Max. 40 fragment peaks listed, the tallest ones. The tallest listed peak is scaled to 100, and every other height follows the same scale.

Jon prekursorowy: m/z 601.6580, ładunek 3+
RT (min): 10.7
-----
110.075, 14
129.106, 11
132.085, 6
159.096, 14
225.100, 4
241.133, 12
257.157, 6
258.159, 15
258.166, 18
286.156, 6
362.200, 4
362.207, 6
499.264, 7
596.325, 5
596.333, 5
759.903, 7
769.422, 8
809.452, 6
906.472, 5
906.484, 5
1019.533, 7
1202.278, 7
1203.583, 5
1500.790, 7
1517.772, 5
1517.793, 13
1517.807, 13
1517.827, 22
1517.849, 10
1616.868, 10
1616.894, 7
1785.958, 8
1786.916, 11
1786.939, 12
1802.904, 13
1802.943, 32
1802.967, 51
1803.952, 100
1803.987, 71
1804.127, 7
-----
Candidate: WVSQHRLFHLHSQK
Match probability: 0.90
Chemical formula: C83H123N27O19
Calculated mass: 1801.9489 Da
Mass error: +1.8 ppm
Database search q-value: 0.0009
Protein match: Lymphocyte antigen 75 (LY75, O60449)
Order not shown by the fragments: S3-H9, S12-K14
Annotation:
y3 362.200
y4 499.264
y12 1517.807
y13 1616.868
b2 286.156
b9++ 596.325
y2-H2O 257.157
y4-H2O++ 241.133
y12-NH3 1500.790
a1 159.096
a2 258.159
p 1802.967
p 13C 1803.952
p 13C 1803.987

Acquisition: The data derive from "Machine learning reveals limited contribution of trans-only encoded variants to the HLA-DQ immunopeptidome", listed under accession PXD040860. The biological source of the sample is Homo sapiens. Recorded for this sample: run type: fraction series; strain: IHW09100; material: HLA-homozygous B lymphoblastoid cells; medium: RPMI with 15% fetal bovine serum and sodium pyruvate; extract: HLA-DQ-bound peptides (SPVL3 antibody affinity eluate); fraction: RP-HPLC fraction 19. The peptides were measured without protease digestion. MS/MS acquired on TripleTOF 5600.